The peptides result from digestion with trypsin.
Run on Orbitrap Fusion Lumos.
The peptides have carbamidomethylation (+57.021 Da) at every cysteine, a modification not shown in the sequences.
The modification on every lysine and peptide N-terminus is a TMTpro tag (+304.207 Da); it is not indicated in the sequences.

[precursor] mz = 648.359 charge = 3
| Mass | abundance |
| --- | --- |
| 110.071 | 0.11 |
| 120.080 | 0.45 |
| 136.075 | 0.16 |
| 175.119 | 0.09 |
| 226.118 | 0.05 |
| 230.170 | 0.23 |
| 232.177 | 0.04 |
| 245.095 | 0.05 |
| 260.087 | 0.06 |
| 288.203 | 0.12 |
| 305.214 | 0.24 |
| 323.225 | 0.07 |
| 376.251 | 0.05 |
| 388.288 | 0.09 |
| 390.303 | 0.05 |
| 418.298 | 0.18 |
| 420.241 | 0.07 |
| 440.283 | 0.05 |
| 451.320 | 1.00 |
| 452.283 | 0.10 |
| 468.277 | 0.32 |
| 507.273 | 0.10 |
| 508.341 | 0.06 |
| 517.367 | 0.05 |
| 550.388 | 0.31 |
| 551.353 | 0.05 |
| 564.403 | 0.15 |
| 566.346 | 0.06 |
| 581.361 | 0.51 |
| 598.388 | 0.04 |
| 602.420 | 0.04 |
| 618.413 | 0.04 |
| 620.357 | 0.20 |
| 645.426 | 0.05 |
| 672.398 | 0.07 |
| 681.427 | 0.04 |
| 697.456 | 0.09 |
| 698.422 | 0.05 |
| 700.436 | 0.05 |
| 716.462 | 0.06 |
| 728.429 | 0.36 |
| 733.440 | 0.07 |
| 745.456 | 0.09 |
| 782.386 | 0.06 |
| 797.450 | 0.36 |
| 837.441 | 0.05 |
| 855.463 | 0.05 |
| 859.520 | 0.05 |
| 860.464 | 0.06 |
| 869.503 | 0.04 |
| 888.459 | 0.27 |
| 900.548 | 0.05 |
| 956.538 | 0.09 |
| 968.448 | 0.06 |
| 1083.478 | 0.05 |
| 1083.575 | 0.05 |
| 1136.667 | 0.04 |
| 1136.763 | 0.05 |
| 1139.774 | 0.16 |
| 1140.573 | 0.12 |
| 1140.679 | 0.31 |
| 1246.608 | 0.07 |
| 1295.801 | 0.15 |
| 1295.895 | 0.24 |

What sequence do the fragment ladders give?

Precursor at m/z 648.359 and 3+, hence neutral mass 1942.055 Da.

y series from the C-terminal end, starting value H2O + H+ (19.018):
y1 451.320: +432.302 = K(+304.21)
y2 550.388: +99.068 = V
y3 697.456: +147.068 = F
y5 869.503: +172.047 = a mass that would fit D + G
y6 956.538: +87.035 = S
Interval from the last y ion to the full peptide (MH+): 986.52 = a gap, left open

b series read N-terminus first; origin at a proton (1.007):
b1 468.277: +467.270 = Y with the terminal +304.21
b2 581.361: +113.084 = L/I
b3 728.429: +147.068 = F
b4 888.459: +160.030 = C(+57.02)
b(n) 1246.608: +358.149 = a gap, left open
Step from the last b ion to MH+ less water: 678.44 = a gap, left open

Across the two ladders, b 888.459 to the complement of y 956.538: 99.07 = V

From these steps alone: YLFCVS[172.047 Da]FVK. Any L could be I.

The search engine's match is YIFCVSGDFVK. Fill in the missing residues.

GD weighs 172.048, for the gap of 172.047.
Whole peptide: calculated 1942.052 Da, measured 1942.055.

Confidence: 0.99
Fragment matches: 451.320 (y1) | 550.388 (y2) | 697.456 (y3) | 869.503 (y5) | 956.538 (y6) | 468.277 (b1) | 581.361 (b2) | 728.429 (b3) | 888.459 (b4) | 1246.608 (b8) | 440.283 (a1) | 700.436 (a3) | 860.464 (a4) | 260.087 (int. SGD) | 120.080 (imm(F)) | 136.075 (imm(Y)) | 305.214 (tag ion)